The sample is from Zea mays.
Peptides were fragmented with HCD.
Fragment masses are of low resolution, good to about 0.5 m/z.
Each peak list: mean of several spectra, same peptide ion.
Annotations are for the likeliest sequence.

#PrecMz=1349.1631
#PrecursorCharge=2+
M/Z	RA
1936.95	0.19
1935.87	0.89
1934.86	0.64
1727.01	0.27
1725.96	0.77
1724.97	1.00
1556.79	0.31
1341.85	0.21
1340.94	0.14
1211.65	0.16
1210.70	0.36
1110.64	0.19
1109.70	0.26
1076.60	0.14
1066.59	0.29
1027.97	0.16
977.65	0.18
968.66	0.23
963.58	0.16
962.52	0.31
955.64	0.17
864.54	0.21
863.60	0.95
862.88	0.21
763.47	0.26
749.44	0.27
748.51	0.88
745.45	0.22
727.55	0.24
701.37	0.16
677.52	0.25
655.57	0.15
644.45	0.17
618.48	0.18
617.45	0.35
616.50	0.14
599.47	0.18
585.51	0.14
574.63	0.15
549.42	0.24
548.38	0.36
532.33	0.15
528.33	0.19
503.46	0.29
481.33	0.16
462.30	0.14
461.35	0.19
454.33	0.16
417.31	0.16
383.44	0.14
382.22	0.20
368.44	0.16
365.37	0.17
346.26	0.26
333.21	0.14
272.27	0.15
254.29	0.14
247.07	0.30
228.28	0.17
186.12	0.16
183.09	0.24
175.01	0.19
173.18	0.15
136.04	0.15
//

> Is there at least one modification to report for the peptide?
No modification to report.

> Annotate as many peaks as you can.
ion	m/z
y4	461.35
y5	548.38
y6	677.52
y7	748.51
y8	863.60
y9	962.52
y10	1109.70
y11	1210.70
y12	1341.85
y14	1556.79
y16	1724.97
y18	1934.86
b5	549.42
b7	763.47
b3-18	346.26
b5-17	532.33
b6-18	644.45
b7-18	745.45
b9-18	955.64
y7 13C	749.44
y8 13C	864.54
y9 13C	963.58
y10 13C	1110.64
y11 13C	1211.65
y16 13C	1725.96
y18 13C	1935.87

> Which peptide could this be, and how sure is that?
YTVQGLTPLPASQMTFVDAESGQTR (prob. 99%)